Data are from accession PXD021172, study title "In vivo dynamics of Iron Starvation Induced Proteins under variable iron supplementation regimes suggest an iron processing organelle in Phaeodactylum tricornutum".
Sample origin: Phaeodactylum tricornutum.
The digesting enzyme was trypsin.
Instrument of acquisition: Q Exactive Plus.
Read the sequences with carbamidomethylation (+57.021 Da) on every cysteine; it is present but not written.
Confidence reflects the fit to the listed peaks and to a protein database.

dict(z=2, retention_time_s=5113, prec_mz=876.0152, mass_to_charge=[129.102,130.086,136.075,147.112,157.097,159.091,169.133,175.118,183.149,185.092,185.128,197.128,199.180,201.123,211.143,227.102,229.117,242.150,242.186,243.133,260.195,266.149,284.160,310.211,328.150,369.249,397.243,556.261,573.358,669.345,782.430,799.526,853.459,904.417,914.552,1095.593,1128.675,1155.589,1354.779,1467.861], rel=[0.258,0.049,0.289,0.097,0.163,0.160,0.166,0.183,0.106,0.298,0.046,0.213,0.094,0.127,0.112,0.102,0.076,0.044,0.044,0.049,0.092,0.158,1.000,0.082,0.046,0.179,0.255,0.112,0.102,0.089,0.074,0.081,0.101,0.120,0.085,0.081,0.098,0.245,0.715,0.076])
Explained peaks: {"147.112": "y1", "260.195": "y2", "573.358": "y5", "799.526": "y7", "914.552": "y8", "1128.675": "y10", "1354.779": "y12", "1467.861": "y13", "185.092": "b2", "284.160": "b3", "397.243": "b4", "129.102": "y1-H2O", "130.086": "y1-NH3", "242.186": "y2-H2O", "266.149": "b3-H2O", "157.097": "a2", "369.249": "a4", "169.133": "PV-CO internal", "183.149": "LP-CO internal", "185.128": "LA internal", "197.128": "PV internal", "201.123": "LD-CO internal", "211.143": "LP internal", "227.102": "PE internal", "229.117": "LD internal", "243.133": "LE internal", "310.211": "PVL internal", "328.150": "PET internal", "556.261": "PETLD internal", "669.345": "PETLDL internal"}
Putative peptide: SPVLPETLDLLALELK, firm, 99%
PTMs: none | Formula: C81H139N17O25 | Matched intensity: 78% | Bond coverage: 9 of 15 | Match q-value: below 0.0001 | Source protein: Uncharacterized protein (PTTT1_LOCUS54474, A0A8J9SI47) | Observed mass: 1750.016 Da